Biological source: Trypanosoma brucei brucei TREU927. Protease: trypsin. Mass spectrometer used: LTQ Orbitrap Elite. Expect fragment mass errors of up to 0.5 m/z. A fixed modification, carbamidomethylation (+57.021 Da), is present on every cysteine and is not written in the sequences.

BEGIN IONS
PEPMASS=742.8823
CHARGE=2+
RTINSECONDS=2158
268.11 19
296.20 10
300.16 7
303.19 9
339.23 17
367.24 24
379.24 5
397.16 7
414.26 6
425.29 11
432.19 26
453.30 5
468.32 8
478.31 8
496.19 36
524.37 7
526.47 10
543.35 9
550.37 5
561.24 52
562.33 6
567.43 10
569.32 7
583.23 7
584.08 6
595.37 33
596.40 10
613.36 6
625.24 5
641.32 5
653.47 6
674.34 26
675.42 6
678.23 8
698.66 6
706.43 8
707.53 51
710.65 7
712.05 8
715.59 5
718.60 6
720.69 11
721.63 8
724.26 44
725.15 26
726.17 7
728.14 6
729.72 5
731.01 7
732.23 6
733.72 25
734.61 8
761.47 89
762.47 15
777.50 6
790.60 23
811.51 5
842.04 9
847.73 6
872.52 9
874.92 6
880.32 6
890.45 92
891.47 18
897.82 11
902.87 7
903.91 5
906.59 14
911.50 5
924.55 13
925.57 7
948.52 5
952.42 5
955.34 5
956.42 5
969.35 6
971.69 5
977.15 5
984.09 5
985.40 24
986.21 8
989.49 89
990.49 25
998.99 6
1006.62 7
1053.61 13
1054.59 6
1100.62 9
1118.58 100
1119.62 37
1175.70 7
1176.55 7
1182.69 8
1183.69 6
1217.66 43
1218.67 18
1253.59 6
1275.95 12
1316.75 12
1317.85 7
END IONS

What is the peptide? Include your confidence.
* APVVEVESLEEAGR: 99%

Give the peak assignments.
303.19 y(3) | 432.19 y(4) | 561.24 y(5) | 674.34 y(6) | 761.47 y(7) | 890.45 y(8) | 989.49 y(9) | 1118.58 y(10) | 1217.66 y(11) | 1316.75 y(12) | 707.53 y(13)^2 | 268.11 b(3) | 367.24 b(4) | 496.19 b(5) | 595.37 b(6) | 724.26 b(7) | 811.51 b(8) | 924.55 b(9) | 1053.61 b(10) | 1182.69 b(11) | 1253.59 b(12) | 414.26 y(4)-H2O | 1100.62 y(10)-H2O | 478.31 b(5)-H2O | 706.43 b(7)-H2O | 906.59 b(9)-H2O | 339.23 a(4) | 468.32 a(5) | 567.43 a(6) | 733.72 p-H2O^2 | 562.33 y(5) isotope | 596.40 b(6) isotope | 675.42 y(6) isotope | 725.15 b(7) isotope | 762.47 y(7) isotope | 891.47 y(8) isotope | 925.57 b(9) isotope | 990.49 y(9) isotope | 1054.59 b(10) isotope | 1119.62 y(10) isotope | 1183.69 b(11) isotope | 1218.67 y(11) isotope | 1317.85 y(12) isotope